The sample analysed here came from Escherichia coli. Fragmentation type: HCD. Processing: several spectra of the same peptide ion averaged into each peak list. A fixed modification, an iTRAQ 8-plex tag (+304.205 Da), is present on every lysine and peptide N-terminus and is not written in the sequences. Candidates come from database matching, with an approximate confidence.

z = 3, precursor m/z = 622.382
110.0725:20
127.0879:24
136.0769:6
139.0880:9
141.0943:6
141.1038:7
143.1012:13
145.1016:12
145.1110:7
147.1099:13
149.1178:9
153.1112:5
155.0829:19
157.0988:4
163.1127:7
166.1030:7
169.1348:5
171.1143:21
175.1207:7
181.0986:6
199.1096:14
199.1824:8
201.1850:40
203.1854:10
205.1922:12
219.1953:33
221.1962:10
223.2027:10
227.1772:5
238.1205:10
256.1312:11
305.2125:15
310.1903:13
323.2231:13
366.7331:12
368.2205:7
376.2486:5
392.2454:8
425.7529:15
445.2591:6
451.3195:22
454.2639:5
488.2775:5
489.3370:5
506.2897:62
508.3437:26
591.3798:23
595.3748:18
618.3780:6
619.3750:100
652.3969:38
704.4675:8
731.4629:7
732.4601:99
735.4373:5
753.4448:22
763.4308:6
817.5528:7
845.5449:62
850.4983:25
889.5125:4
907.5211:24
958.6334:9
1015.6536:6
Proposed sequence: SNILLIGPTGSGK
Reliability: 0.99
Chemical formula: C69[13C]14H145N21[15N]2O24
Calculated monoisotopic mass: 1864.1243 Da
Backbone bonds with an ion: 12 of 12
Source protein: ATP-dependent Clp protease ATP-binding subunit ClpX (clpX, P0A6H1)
Protein's organism: Escherichia coli
Order not fixed by the main ion series: none
What each peak is: y(1) (451.3195); y(2) (508.3437); y(3) (595.3748); y(4) (652.3969); y(5) (753.4448); y(6) (850.4983); y(6) 2+ (425.7529); y(7) (907.5211); y(7) 2+ (454.2639); b(1) (392.2454); b(2) (506.2897); b(3) (619.3750); b(4) (732.4601); b(5) (845.5449); b(6) (958.6334); b(7) (1015.6536); y(5)-H2O (735.4373); y(5)-H2O 2+ (368.2205); y(7)-H2O (889.5125); y(7)-H2O 2+ (445.2591); b(2)-H2O (488.2775); a(3) (591.3798); a(4) (704.4675); a(5) (817.5528); internal GP-CO (127.0879); internal GP (155.0829); internal IG (171.1143); internal PT-H2O (181.0986); internal PT (199.1096); internal IL-CO (199.1824); internal IL (227.1772); internal GPT-H2O (238.1205); internal GPT (256.1312); cleaved tag (305.2125)